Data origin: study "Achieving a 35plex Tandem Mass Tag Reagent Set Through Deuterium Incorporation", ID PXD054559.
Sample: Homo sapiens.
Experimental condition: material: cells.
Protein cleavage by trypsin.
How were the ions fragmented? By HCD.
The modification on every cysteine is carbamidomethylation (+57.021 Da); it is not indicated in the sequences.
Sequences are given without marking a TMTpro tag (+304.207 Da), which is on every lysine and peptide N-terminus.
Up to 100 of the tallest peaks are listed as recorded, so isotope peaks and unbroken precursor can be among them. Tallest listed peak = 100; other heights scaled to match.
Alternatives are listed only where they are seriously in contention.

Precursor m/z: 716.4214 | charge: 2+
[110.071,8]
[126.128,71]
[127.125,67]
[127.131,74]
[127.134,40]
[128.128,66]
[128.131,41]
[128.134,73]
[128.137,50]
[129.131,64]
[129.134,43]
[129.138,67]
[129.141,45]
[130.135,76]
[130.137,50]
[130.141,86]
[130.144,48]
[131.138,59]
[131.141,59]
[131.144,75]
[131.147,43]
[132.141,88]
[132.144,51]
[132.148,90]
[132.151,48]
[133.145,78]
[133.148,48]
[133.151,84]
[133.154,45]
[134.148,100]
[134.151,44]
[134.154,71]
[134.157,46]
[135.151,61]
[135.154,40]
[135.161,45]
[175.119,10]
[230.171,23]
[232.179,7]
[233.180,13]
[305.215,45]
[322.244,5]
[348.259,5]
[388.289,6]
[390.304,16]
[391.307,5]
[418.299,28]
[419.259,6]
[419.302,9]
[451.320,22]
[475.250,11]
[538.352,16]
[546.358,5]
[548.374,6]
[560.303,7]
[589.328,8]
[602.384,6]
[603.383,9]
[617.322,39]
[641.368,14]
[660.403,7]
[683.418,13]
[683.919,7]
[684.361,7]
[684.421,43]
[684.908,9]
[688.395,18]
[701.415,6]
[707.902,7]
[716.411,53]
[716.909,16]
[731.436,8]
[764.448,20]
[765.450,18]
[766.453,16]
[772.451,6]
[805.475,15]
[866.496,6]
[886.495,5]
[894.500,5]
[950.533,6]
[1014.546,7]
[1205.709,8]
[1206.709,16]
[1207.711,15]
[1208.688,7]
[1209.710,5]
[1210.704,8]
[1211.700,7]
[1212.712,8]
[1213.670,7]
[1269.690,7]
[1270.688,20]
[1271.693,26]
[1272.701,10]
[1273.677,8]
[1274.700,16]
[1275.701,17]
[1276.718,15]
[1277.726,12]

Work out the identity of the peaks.
451.32: y1 +K | 538.35: y2 +S | 701.42: y3 +Y | 772.45: y4 +A | 886.50: y5 +N | 1014.55: y6 +Q | 418.30: b1 +I | 546.36: b2 +Q | 660.40: b3 +N | 731.44: b4 +A | 894.50: b5 +Y | 390.30: a1 | 305.22: tag ion | 126.13: tag reporter | 127.13: tag reporter | 127.13: tag reporter | 127.13: tag reporter | 128.13: tag reporter | 128.13: tag reporter | 128.13: tag reporter | 128.14: tag reporter | 129.13: tag reporter | 129.13: tag reporter | 129.14: tag reporter | 129.14: tag reporter | 130.14: tag reporter | 130.14: tag reporter | 130.14: tag reporter | 130.14: tag reporter | 131.14: tag reporter | 131.14: tag reporter | 131.14: tag reporter | 131.15: tag reporter | 132.14: tag reporter | 132.14: tag reporter | 132.15: tag reporter | 132.15: tag reporter | 133.15: tag reporter | 133.15: tag reporter | 133.15: tag reporter | 133.15: tag reporter | 134.15: tag reporter | 134.15: tag reporter | 134.15: tag reporter | 134.16: tag reporter | 135.15: tag reporter | 135.15: tag reporter | 135.16: tag reporter | 391.31: a1 M+1 | 419.30: b1 M+1

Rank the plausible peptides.
* IQNAYSK [very likely, 90%]

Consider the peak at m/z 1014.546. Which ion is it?
Assignment for m/z 1014.546: y6, i.e. the last 6 residues (QNAYSK), charge 1+.

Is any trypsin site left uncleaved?
None were missed.